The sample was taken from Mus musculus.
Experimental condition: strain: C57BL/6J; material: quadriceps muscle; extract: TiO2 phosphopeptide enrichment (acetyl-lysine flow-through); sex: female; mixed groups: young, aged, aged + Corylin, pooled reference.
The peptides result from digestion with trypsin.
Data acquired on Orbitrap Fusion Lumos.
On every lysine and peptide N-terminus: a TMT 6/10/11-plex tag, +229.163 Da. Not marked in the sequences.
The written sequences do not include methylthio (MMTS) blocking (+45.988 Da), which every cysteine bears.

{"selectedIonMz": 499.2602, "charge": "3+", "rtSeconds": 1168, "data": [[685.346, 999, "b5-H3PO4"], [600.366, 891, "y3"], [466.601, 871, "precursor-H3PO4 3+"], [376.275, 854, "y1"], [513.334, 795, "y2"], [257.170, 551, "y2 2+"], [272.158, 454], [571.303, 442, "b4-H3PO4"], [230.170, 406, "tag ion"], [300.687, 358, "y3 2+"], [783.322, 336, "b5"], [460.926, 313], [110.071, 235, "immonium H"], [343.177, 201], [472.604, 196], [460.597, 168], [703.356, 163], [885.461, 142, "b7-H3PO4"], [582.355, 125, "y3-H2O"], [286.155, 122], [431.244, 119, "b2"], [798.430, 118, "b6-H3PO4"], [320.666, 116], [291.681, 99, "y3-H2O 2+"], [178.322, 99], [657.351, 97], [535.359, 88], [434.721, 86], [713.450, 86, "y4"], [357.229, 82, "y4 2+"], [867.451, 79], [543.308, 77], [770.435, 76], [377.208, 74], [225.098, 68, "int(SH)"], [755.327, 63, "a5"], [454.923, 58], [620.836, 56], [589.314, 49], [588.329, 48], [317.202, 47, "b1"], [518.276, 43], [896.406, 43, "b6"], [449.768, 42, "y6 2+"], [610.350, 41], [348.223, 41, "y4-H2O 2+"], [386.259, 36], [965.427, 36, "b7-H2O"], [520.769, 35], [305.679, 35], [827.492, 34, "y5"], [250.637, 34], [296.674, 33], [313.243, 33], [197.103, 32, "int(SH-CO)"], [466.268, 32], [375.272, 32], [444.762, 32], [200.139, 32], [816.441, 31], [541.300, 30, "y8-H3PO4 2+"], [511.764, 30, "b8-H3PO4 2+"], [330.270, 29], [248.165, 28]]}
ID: SNS[+79.9663]ANISHK (near certain)
Mods: phosphorylation on S3
Formula: C54[13C]8H105N16[15N]2O22P
Monoisotopic mass: 1494.7598 Da
Precursor error: -0.7 ppm
Backbone bonds with an ion: 8 of 8
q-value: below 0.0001
From protein: Nebulin (Neb, A0A571BF58)
Location: 3958-3966
Taxon: Mus musculus
Stretches of unproven order: none